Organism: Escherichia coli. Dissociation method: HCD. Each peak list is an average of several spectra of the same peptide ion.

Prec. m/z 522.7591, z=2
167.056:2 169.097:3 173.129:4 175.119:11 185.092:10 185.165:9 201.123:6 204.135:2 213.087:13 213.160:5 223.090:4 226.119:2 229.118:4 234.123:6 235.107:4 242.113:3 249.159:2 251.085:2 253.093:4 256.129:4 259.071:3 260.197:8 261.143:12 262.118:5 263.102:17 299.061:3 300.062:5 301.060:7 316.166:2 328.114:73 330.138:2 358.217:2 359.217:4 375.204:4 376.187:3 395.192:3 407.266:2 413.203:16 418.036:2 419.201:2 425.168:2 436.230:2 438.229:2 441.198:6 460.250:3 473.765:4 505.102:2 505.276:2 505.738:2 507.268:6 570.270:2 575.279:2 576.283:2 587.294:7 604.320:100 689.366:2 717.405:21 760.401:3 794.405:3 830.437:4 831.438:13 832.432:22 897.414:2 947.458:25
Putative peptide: PDDLPAFNR
Conf.: 0.99
Chemical formula: C46H69N13O15
Monoisotopic mass: 1043.5036 Da
Source protein: Protein/nucleic acid deglycase 2 (yhbO, P45470)
Protein positions: 156-164
Order not fixed by the main ion series: F7-N8
Fragment annotation: y(1) (175.119) | y(3) (436.230) | y(4) (507.268) | y(5) (604.320) | y(6) (717.405) | y(7) (832.432) | y(8) (947.458) | b(2) (213.087) | b(3) (328.114) | b(4) (441.198) | y(3)-NH3 (419.201) | y(5)-NH3 (587.294) | a(2) (185.092) | a(4) (413.203) | int. PA (169.097) | int. DL-CO (201.123) | int. DL (229.118) | int. FN-CO (234.123) | int. FN (262.118) | int. PAF (316.166)